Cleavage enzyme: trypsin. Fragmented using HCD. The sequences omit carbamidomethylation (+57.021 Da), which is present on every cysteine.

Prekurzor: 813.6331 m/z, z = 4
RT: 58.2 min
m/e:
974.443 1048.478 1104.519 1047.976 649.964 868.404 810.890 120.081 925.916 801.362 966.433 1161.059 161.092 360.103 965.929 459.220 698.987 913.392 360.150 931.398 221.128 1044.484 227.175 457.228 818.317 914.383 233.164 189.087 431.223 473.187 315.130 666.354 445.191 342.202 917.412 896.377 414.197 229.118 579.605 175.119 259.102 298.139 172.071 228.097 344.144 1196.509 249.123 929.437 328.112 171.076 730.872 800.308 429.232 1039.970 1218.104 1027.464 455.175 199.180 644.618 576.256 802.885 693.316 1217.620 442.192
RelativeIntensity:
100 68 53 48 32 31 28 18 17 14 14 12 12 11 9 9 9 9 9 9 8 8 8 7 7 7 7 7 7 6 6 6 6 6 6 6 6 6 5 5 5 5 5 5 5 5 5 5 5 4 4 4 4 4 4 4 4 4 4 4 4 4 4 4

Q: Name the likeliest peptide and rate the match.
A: {"TSGNVEDDLIIFPDDCEFKRVPQCPSGR": "near certain, 99%"}

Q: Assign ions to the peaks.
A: y(1) +R 175.119, y(5) 576.256, y(7) +PQ 801.362, y(11)(2+) 666.354, y(12)(2+) +E 730.872, y(13)(2+) +C 810.890, y(14)(2+) +D 868.404, y(15)(2+) +D 925.916, y(16)(2+) +P 974.443, y(16)(3+) 649.964, y(17)(2+) +F 1047.976, y(17)(3+) 698.987, y(18)(2+) +I 1104.519, y(19)(2+) +I 1161.059, b(2) +TS 189.087, b(4) +GN 360.150, b(5) +V 459.220, b(8) +EDD 818.317, b(9) +L 931.398, b(10) +I 1044.484, y(6)-NH3(2+) 344.144, y(15)-NH3(2+) 917.412, y(16)-NH3(2+) 965.929, b(2)-H2O 171.076, b(3)-H2O 228.097, b(5)-NH3 442.192, b(8)-H2O 800.308, b(9)-H2O 913.392, b(10)-NH3 1027.464, a(2) 161.092, a(5) 431.223, GN internal 172.071, LI-CO internal 199.180, LI internal 227.175, VE internal 229.118, SGN internal 259.102, PDD internal 328.112, DLI internal 342.202, EDD internal 360.103, DDLI internal 457.228, EDDL internal 473.187, imm F 120.081, y(16)-NH3(2+)+i 966.433, y(17)(2+)+i 1048.478

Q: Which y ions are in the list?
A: y1, y5, y7, y11, y12, y13, y14, y15, y16, y17, y18 and y19.

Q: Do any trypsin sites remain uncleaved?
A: The number of missed sites is 2: after K19 and R20.

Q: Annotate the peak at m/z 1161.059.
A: Assignment for m/z 1161.059: y(19)(2+), i.e. the last 19 residues (IIFPDDCEFKRVPQCPSGR), charge 2+.